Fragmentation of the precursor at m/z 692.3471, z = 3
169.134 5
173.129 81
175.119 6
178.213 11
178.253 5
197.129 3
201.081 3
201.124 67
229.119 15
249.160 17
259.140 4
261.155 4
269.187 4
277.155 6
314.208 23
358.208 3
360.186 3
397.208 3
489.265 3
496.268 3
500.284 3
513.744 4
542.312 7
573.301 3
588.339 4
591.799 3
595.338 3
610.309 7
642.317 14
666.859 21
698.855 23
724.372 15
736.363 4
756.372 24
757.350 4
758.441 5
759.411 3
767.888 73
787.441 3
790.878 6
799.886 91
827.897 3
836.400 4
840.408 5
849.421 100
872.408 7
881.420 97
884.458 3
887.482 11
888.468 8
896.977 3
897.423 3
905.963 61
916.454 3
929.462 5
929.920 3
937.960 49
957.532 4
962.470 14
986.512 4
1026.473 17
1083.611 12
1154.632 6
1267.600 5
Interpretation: no reliable match

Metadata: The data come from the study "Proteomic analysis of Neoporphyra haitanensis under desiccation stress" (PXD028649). Taxon: Pyropia haitanensis. Experimental condition: material: thalli; treatment: desiccation to 5% relative water content. Proteins were subjected to digestion with trypsin. Tandem mass spectra were obtained on Orbitrap Fusion Lumos by means of HCD fragmentation.